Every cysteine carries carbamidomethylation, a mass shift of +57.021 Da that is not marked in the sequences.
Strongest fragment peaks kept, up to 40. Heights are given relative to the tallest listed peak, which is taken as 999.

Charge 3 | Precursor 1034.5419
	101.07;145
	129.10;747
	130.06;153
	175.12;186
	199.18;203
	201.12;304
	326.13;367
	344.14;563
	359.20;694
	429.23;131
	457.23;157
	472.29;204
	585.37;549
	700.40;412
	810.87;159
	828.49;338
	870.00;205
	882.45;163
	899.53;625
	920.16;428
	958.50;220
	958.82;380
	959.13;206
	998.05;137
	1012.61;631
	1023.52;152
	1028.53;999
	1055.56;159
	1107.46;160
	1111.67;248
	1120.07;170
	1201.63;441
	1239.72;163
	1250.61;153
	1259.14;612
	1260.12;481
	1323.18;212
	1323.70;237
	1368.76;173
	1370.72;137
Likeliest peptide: EVDLKDYEDQQKQ[Deamidated]LEQVIAKDLLPSR
ID confidence: likely, 80%
Lower-ranked matches: EVDLKDYEDQQ[Deamidated]KQLEQVIAKDLLPSR, long shot, 10%; EVDLKDYEDQ[Deamidated]QKQLEQVIAKDLLPSR, long shot, 5%
The doubt is over which residue is modified.
Species: Homo sapiens
Fragment ions, assuming the first: y1 (175.12), y3 (359.20), y4 (472.29), y5 (585.37), y6 (700.40), y7 (828.49), y8 (899.53), y9 (1012.61), y10 (1111.67), y11 (1239.72), y12 (1368.76), y15(2+) (870.00), y17(2+) (998.05), y18(2+) (1055.56), y19(2+) (1120.07), y22(2+) (1323.18), b3 (344.14), b4 (457.23), b9 (1107.46), b13(2+) (810.87), b20(2+) (1201.63), b21(2+) (1259.14), y23-18(2+) (1370.72), b3-18 (326.13), b21-17(2+) (1250.61), a2 (201.12), a4 (429.23), precursor-18(3+) (1028.53), imm Q (101.07)

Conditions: The analysed material came from Homo sapiens. Protease used: trypsin. MS2 fragmentation method: HCD.